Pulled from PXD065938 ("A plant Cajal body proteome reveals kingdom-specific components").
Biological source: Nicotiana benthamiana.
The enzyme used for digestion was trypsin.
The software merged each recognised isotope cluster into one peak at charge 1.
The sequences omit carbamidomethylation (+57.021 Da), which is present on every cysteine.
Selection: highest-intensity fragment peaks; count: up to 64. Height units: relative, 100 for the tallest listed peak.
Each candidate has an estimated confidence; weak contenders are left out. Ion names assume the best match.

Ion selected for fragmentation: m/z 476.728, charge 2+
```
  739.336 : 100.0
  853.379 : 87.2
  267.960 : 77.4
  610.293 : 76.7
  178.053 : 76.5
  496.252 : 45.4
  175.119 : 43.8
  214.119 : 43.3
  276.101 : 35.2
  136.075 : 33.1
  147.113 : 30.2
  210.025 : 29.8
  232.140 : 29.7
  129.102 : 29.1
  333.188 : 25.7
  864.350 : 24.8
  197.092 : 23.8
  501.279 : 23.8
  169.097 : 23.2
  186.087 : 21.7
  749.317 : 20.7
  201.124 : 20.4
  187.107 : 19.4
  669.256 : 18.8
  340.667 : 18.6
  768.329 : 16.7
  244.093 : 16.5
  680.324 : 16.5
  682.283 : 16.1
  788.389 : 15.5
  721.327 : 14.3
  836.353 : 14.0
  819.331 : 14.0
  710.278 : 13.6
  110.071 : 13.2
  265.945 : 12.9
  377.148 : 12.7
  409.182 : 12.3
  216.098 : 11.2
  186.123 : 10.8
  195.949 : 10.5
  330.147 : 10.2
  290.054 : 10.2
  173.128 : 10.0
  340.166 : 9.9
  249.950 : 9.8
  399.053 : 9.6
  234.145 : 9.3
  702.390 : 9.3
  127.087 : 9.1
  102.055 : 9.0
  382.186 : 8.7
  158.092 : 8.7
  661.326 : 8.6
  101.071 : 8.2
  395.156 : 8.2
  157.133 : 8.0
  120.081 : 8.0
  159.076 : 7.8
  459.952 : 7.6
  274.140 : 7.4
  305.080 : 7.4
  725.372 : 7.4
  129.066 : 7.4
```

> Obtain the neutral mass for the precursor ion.
Taking the proton mass 1.00728 off the m/z and then multiplying by 2 gives 951.441 Da.

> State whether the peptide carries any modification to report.
No.

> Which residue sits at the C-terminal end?
Arginine, i.e. R.

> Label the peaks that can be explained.
y1 +R at 175.119; y2 +G at 232.140; y3 +T at 333.188; y4 +Y at 496.252; y5 +N at 610.293; y6 +E at 739.336; y7 +N at 853.379; b2 +VN at 214.119; y1-NH3 at 158.092; y7-NH3 at 836.353; b2-NH3 at 197.092; a2 at 186.123; imm(E) at 102.055; imm(Y) at 136.075

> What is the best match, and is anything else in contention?
VNENYTGR (secure)

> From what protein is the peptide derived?
Carotenoid 9,10(9',10')-cleavage dioxygenase 1-like (CCD1, A0A0A7AEQ3, Nicotiana sylvestris), residues 407 to 414 (other genes whose proteins hold it: 5).